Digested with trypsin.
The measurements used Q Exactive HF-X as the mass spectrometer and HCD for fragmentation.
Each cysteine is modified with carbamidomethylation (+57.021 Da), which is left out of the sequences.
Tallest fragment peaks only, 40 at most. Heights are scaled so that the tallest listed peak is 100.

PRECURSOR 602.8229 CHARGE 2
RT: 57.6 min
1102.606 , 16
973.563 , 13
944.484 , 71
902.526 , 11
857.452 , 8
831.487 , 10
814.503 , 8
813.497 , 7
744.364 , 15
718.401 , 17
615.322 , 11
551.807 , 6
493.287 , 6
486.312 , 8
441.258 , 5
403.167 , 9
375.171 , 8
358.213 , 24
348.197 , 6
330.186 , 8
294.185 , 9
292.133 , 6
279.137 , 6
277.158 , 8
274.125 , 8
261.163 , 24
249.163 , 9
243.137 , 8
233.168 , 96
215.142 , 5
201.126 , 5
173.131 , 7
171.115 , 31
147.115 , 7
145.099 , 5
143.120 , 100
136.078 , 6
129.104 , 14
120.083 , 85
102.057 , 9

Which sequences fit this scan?
1. FISIESSFFK | 99%

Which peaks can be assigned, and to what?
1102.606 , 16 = n/a
973.563 , 13 = n/a
944.484 , 71 = y8
902.526 , 11 = n/a
857.452 , 8 = y7
831.487 , 10 = n/a
814.503 , 8 = n/a
813.497 , 7 = n/a
744.364 , 15 = y6
718.401 , 17 = n/a
615.322 , 11 = y5
551.807 , 6 = n/a
493.287 , 6 = n/a
486.312 , 8 = n/a
441.258 , 5 = y3
403.167 , 9 = n/a
375.171 , 8 = n/a
358.213 , 24 = n/a
348.197 , 6 = b3
330.186 , 8 = b3-H2O
294.185 , 9 = y2
292.133 , 6 = n/a
279.137 , 6 = n/a
277.158 , 8 = y2-NH3
274.125 , 8 = n/a
261.163 , 24 = b2
249.163 , 9 = n/a
243.137 , 8 = IE internal
233.168 , 96 = a2
215.142 , 5 = IE-CO internal
201.126 , 5 = IS internal
173.131 , 7 = IS-CO internal
171.115 , 31 = n/a
147.115 , 7 = y1
145.099 , 5 = n/a
143.120 , 100 = n/a
136.078 , 6 = n/a
129.104 , 14 = y1-H2O
120.083 , 85 = imm(F)
102.057 , 9 = imm(E)
Probably co-isolated: GLEGSFIEAALTMKPNK/3 at m/z 602.66, with b2 171.115, y3 358.213, y4 486.312, y6 718.401, y7 831.487, y8 902.526, y9 973.563, y10 1102.606